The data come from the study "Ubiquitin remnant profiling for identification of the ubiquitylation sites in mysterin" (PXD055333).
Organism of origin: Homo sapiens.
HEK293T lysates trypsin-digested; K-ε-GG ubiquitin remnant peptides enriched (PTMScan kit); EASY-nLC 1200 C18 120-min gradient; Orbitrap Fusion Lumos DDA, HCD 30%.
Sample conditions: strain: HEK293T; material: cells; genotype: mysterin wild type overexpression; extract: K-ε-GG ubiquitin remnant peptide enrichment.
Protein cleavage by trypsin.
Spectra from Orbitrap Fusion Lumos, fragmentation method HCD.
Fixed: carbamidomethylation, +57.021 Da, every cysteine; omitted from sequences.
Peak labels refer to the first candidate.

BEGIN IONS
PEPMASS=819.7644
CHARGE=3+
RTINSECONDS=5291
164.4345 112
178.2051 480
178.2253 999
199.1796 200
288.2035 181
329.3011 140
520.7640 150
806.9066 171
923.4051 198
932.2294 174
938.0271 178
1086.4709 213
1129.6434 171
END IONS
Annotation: [(288.20, "y2 +IR"), (923.41, "y7"), (1086.47, "y8 +Y"), (1129.64, "b10"), (199.18, "a2")]
Candidates:
  LLTQYILNLGK[GG]YDQNYDIR (prob. 0.60)
  other (prob. 0.40)